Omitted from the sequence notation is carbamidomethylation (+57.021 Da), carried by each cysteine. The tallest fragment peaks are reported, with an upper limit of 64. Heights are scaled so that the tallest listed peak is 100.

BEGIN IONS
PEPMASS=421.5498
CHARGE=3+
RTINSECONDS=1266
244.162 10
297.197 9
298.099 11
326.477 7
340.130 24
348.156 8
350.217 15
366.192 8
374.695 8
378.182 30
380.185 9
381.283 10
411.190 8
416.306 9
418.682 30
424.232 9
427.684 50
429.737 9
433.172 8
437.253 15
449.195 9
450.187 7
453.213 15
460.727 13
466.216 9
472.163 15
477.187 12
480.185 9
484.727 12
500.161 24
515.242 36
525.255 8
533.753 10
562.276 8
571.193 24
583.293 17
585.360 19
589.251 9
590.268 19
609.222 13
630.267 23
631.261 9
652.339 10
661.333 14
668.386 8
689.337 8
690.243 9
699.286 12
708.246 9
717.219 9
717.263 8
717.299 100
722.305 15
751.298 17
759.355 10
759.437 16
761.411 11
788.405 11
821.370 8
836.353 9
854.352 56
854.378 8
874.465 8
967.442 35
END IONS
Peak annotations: 378.182: y3 +CAK | 515.242: y4 +H | 630.267: y5 +D | 717.299: y6 +S | 854.352: y7 +H | 427.684: y7²⁺ | 967.442: y8 +L | 533.753: y9²⁺ +V | 583.293: y10²⁺ +V | 699.286: y6-H2O | 836.353: y7-H2O | 418.682: y7-H2O²⁺ | 525.255: y9-NH3²⁺ | 298.099: internal HC | 350.217: internal VLH | 437.253: internal VLHS | 453.213: internal LHSD | 477.187: internal HSDH
Likeliest peptide: PVVLHSDHCAK
Conf.: 99%
Calculated mass: 1261.6237 Da | Bonds covered: 8 of 10 | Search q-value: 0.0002 | Cleavage: one end was not made by the enzyme

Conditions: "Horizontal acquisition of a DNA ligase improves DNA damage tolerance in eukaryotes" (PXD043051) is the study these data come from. organism=Adineta vaga. The proteins were cleaved with trypsin. The instrument used was timsTOF Pro.